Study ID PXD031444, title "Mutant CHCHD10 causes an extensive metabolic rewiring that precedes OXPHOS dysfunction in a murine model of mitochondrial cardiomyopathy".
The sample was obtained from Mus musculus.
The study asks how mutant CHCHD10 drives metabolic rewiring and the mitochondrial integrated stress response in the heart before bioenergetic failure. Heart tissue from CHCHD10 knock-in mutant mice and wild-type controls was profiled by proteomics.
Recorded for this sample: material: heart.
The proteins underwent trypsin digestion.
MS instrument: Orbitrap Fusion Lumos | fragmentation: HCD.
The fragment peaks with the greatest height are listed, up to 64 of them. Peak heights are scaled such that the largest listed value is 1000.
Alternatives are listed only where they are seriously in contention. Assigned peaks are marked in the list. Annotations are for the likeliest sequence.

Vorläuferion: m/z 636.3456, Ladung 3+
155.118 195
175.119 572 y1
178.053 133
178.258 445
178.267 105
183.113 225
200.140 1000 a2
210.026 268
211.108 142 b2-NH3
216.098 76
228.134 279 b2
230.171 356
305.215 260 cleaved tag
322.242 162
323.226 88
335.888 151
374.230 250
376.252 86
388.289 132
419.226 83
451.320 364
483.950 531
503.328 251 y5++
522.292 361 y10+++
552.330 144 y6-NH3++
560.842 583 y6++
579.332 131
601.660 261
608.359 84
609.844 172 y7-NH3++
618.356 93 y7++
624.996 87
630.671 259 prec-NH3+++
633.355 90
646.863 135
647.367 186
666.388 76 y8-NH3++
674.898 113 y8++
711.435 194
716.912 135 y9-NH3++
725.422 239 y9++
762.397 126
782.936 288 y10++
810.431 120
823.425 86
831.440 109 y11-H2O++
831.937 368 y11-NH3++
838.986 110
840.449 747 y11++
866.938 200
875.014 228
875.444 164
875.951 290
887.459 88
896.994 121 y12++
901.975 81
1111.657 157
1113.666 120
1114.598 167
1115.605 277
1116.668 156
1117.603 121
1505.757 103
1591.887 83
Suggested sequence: NLDDTIDDEK[+304.2071]LRR [almost certain]
Chemical formula: C73[13C]7H136N22[15N]2O29 | Precursor mass error: +3.6 ppm | Explained intensity: 46% | Bond coverage: 9 of 12 | Source protein: Polyadenylate-binding protein (Pabpc4, Q6PHQ9) | Position in protein: 300-312 | Order taken from the database: E9-R12